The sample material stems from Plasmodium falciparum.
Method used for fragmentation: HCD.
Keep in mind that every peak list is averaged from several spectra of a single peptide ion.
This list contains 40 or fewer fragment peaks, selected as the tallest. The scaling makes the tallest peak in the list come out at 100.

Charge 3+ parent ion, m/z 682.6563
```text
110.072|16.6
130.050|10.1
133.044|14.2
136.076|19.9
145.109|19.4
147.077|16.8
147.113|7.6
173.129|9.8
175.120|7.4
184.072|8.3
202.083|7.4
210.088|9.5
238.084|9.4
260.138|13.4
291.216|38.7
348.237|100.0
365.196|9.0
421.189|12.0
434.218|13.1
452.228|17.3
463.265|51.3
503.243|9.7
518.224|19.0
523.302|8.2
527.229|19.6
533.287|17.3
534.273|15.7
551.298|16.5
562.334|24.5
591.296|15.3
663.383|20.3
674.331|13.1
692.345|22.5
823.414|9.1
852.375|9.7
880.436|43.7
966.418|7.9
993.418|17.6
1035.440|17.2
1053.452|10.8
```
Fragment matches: 133.044 imm. C(cam), 145.109 whole tag, 184.072 internal NS-H2O, 202.083 internal NS, 291.216 y1, 348.237 y2, 421.189 b2, 463.265 y3, 534.273 b3, 562.334 y4, 591.296 b4, 663.383 y5, 674.331 b5-H2O, 692.345 b5, 823.414 y6, 852.375 b6, 880.436 y7, 966.418 b7, 1035.440 b8-H2O, 1053.452 b8
First choice: [iTRAQ4plex]-EM[Oxidation]LGTC[Carbamidomethyl]NSIGC[Carbamidomethyl]TVDGK[iTRAQ4plex], 0.99
Molecular formula: C76[13C]6H140N22[15N]2O30S3
Calculated monoisotopic mass: 2044.9471 Da